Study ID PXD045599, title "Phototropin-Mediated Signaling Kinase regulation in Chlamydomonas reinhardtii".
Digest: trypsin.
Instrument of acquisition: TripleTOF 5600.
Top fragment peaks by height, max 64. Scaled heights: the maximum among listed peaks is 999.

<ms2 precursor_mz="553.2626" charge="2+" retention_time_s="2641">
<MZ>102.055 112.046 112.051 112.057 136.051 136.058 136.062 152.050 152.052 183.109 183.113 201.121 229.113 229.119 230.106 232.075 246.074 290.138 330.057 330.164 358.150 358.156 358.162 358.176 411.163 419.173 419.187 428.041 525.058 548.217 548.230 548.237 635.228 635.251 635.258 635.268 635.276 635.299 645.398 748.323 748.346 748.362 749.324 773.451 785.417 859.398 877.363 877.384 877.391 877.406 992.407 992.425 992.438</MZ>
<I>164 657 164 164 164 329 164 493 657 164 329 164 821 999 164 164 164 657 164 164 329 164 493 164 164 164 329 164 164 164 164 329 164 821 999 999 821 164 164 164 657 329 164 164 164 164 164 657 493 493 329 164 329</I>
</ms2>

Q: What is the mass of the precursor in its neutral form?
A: Neutral mass = 2 × (m/z − 1.00728) = 1104.511 Da.

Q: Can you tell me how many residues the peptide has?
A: Peptide length = 9 residues.

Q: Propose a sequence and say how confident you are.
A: LDELSEEDR
Chance of being right: 99%

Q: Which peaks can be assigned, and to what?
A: 419.187 (y3), 548.230 (y4), 635.268 (y5), 748.346 (y6), 877.391 (y7), 992.425 (y8), 229.119 (b2), 358.162 (b3), 201.121 (a2), 330.164 (a3), 102.055 (immonium E)

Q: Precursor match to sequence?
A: The m/z should be 553.2540 in theory, so the error is +15.5 ppm.

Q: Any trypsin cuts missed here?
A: No, none.